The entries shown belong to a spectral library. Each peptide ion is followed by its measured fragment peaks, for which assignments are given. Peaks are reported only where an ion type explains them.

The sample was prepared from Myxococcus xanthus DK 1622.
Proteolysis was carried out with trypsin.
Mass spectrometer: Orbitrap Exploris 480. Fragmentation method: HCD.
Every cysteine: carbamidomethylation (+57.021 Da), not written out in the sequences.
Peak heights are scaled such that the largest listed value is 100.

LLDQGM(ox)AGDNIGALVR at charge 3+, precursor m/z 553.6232
257.162 [3] = y2-NH3
274.187 [6] = y2
287.098 [2] = internal GDN
301.114 [2] = internal DQG
342.204 [3] = b3
358.137 [2] = internal AGDN
363.218 [1] = y7-NH3++
387.271 [10] = y3
448.150 [3] = internal DQGM(ox)
458.308 [12] = y4
470.266 [2] = b4
510.262 [2] = b5-NH3
515.330 [100] = y5
527.281 [3] = b5
628.415 [8] = y6
674.318 [7] = b6
742.458 [4] = y7
745.351 [4] = b7
802.376 [2] = b8
840.457 [2] = y8-NH3
857.486 [2] = y8
897.475 [2] = y9-NH3
917.402 [5] = b9
967.450 [2] = b10-CH4SO
985.541 [2] = y10
1013.438 [2] = b10-H2O
1014.429 [4] = b10-NH3
1031.448 [11] = b10
Posterior probability: 99%